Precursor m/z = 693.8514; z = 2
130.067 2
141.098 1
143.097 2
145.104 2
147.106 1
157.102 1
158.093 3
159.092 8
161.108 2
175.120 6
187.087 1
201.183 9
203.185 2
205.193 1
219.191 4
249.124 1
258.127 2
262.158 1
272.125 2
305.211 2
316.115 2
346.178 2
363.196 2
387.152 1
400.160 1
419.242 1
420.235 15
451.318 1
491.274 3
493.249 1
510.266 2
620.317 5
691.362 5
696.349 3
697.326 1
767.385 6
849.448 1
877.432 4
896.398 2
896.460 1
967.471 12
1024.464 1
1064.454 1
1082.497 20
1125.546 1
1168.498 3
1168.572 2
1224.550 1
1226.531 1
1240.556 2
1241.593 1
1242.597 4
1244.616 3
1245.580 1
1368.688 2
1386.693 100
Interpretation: [iTRAQ8plex]-DAEAWFTSR (confidence 99%)
Formula: C55[13C]7H91N16[15N]O19
Theoretical neutral mass: 1385.6882 Da
Error: +0.0 ppm
Share of listed intensity explained: 67%
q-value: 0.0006
Organism: Homo sapiens
Order taken from the database: none
Labelled peaks:
1386.69: parent
420.24: b1
967.47: y8
159.09: W immonium
767.39: y6
175.12: y1
691.36: b4
620.32: b3
877.43: b5
696.35: y5
491.27: b2
158.09: y1-NH3
346.18: y3-NH3
305.21: tag ion
510.27: y4
363.20: y3
272.13: int. AEA
1125.55: b7
493.25: y4-NH3

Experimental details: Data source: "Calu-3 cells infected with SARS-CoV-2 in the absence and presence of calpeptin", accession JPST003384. The specimen is from Homo sapiens. Experimental condition: strain: Calu-3; material: cells. Peptides were produced with trypsin as the protease. Mass spectrometer used: TripleTOF 5600.